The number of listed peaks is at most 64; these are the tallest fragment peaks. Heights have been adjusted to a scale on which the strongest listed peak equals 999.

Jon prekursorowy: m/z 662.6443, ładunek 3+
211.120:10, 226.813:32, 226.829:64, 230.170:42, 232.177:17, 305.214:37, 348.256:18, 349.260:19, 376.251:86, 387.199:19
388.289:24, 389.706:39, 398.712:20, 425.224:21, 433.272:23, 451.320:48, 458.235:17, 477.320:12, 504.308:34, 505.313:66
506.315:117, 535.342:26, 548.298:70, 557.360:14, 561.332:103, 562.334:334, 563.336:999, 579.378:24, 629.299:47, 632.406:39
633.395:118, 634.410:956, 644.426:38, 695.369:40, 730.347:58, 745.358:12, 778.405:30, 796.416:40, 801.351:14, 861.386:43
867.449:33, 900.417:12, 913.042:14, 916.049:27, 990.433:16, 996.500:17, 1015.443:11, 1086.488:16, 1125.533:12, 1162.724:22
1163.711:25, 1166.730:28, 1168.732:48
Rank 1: (tmtpro)-QDFTAEEMTGNAPDR, probability 90%
Mods: a TMTpro tag on the N-terminus; Theoretical neutral mass: 1984.9121 Da; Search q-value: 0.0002; Taxon: Bdellovibrio bacteriovorus; Neutral mass: 1984.911 Da; Residues whose order the peaks leave open: G10-N11, P13-R15
Assigned peaks: 387.199 is y3; 458.235 is y4; 629.299 is y6; 730.347 is y7; 861.386 is y8; 990.433 is y9; 433.272 is b1; 548.298 is b2; 695.369 is b3; 796.416 is b4; 867.449 is b5; 996.500 is b6; 1125.533 is b7; 778.405 is b4-H2O; 305.214 is cleaved tag

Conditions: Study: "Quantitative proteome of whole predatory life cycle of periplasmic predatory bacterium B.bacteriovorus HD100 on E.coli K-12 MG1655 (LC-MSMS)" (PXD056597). The sample analysed here came from Bdellovibrio bacteriovorus HD100. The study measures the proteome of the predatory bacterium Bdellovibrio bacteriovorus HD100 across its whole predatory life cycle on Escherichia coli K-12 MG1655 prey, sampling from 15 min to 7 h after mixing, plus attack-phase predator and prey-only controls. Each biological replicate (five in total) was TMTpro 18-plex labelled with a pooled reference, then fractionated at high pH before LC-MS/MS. Sample conditions: strain: HD100 and K-12 MG1655; material: cell pellet; genotype: wild type; medium: Ca/HEPES buffer. Protein cleavage by trypsin. The instrument used was Orbitrap Fusion Lumos.